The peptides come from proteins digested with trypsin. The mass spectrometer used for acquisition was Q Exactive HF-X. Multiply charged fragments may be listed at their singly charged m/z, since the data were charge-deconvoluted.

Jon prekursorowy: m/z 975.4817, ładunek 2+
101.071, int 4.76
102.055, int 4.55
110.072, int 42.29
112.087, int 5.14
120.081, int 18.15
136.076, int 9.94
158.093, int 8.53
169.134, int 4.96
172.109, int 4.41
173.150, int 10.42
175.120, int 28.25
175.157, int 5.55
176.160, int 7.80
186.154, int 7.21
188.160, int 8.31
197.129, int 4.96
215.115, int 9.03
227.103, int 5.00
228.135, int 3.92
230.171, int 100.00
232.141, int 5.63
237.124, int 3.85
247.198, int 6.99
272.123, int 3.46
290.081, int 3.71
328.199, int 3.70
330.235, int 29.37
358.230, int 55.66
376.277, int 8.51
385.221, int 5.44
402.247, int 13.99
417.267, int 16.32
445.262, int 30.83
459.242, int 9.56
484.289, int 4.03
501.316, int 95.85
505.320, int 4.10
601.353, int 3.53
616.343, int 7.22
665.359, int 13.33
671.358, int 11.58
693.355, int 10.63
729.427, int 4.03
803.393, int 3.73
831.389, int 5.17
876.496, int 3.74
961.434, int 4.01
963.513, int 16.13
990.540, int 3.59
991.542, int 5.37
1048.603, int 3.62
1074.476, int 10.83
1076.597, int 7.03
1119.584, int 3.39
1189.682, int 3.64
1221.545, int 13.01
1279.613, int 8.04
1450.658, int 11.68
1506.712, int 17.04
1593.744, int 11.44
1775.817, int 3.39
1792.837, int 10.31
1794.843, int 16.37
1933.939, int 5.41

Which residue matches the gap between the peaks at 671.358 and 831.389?
Here the gap is 160.031, a match for cysteine (C) with carbamidomethylation with its residue mass of 160.031.

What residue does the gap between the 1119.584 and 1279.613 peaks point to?
The spacing comes out at 160.029. That corresponds to cysteine (C) with carbamidomethylation, residue mass 160.031.

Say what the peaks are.
y1+ (175.120) | y2+ (232.141) | y4+ (402.247) | y5+ (501.316) | y6+ (616.343) | y7+ (729.427) | y8+ (876.496) | y9+ (990.540) | y10+ (1119.584) | y11+ (1279.613) | b1+ (358.230) | b2+ (445.262) | b4+ (671.358) | b5+ (831.389) | b7+ (1074.476) | b8+ (1221.545) | y1-NH3+ (158.093) | y2-NH3+ (215.115) | y3-NH3+ (328.199) | y4-NH3+ (385.221) | y5-NH3+ (484.289) | a1+ (330.235) | a2+ (417.267) | a5+ (803.393) | PE internal (227.103) | GLG internal (228.135) | DVG internal (272.123) | EC(+57.02) internal (290.081) | immonium Q (101.071) | immonium E (102.055) | immonium R-NH3 (112.087) | immonium F (120.081) | whole tag (230.171)

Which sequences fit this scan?
(+229.16)-QSPEC(+57.02)ENFLDVGLGR (confidence 99%)